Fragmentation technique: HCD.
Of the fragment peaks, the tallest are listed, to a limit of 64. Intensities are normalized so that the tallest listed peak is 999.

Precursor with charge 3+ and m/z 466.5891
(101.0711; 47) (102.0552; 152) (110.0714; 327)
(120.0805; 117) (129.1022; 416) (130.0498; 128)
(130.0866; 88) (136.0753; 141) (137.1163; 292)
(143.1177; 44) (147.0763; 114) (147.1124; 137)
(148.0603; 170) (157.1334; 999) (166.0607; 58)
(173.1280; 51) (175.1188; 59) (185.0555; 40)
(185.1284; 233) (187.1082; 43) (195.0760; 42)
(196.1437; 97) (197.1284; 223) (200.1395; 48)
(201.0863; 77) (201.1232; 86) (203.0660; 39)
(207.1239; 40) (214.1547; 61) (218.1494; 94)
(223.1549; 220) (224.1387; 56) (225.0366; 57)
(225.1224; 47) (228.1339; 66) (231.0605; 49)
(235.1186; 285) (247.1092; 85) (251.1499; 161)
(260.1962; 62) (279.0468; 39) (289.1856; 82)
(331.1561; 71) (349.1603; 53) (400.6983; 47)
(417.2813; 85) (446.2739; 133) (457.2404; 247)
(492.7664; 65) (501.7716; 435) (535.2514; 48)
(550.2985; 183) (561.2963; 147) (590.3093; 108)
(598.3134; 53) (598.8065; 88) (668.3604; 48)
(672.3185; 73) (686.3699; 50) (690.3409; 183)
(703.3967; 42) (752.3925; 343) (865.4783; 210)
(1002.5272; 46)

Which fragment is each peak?
y1 +K 147.1124
y2 +A 218.1494
y3 +A 289.1856
y4 +K 417.2813
y7 +GYD 752.3925
y8 +I 865.4783
y9 +H 1002.5272
y9^2+ 501.7716
y10^2+ +P 550.2985
b2 +AL 185.1284
y1-H2O 129.1022
y1-NH3 130.0866
y2-H2O 200.1395
y2-NH3 201.1232
y9-H2O^2+ 492.7664
y11-H2O^2+ 598.3134
y11-NH3^2+ 598.8065
a2 157.1334
int(PH-CO) 207.1239
int(HI-CO) 223.1549
int(LN) 228.1339
int(PH) 235.1186
int(HI) 251.1499
int(NPH) 349.1603
imm. H 110.0714
imm. Y 136.0753

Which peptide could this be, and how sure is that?
ALNPHIGYDKAAK [0.99]

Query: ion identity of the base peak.
It is a2 at m/z 157.1334: the first 2 residues (AL), charge 1+, minus CO.

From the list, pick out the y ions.
y1, y2, y3, y4, y7, y8, y9 and y10.

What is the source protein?
Fumarate hydratase, mitochondrial (FH, P07954), residues 458 to 470.

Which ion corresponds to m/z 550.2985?
m/z 550.2985 is y10^2+: the last 10 residues (PHIGYDKAAK), charge 2+.